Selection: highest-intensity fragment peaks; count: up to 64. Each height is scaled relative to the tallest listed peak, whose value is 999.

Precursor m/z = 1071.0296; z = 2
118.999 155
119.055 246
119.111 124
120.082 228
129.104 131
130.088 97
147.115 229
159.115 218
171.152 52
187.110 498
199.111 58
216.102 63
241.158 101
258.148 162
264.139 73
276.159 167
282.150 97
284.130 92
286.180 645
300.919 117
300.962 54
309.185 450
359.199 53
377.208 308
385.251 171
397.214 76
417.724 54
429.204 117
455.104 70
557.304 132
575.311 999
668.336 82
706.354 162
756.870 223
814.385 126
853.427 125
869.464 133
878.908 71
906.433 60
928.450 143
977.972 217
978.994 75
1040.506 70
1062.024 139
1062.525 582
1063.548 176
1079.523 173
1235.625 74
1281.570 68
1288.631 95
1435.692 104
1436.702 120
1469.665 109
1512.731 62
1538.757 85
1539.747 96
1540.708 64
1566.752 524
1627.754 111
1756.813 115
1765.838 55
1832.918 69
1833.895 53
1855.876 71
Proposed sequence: SVVVEDNYRPEFMPTTEK
Match confidence: very high, 99%
Modifications: none
Formula: C94H145N23O32S
Intensity explained: 68%
Backbone bonds with an ion: 13 of 17
Precursor neutral mass: 2140.045 Da
Assigned peaks:
- 575.311: y5
- 286.180: b3
- 1566.752: b13
- 187.110: b2
- 377.208: y3
- 147.115: y1
- 120.082: immonium F
- 756.870: y12²⁺
- 159.115: a2
- 977.972: y16²⁺
- 1079.523: y9
- 385.251: b4
- 276.159: y2
- 258.148: y2-H2O
- 706.354: y6
- 928.450: y15²⁺
- 1062.024: p-H2O²⁺
- 557.304: y5-H2O
- 129.104: y1-H2O
- 814.385: y13²⁺
- 853.427: y7
- 1436.702: b12 M+1
- 429.204: internal-PTTE
- 1756.813: y14
- 1627.754: y13
- 1435.692: b12
- 130.088: y1-NH3
- 1539.747: a13 M+1
- 1288.631: b11
- 1538.757: a13
- 1235.625: y10
- 1855.876: y15
- 878.908: y14²⁺
- 1512.731: y12
- 906.433: b8
- 199.111: internal-PT
- 359.199: y3-H2O

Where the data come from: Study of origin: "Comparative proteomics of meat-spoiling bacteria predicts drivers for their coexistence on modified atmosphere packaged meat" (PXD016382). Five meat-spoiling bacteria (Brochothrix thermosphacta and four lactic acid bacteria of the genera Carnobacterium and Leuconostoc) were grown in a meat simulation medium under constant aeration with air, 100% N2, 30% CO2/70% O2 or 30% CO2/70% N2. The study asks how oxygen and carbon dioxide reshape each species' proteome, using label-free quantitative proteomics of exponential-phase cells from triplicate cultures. Sample conditions: material: bacterial cells; medium: meat simulation medium; time: exponential growth phase. Proteins were proteolysed with trypsin. Fragmentation by HCD; spectra measured on Q Exactive HF-X.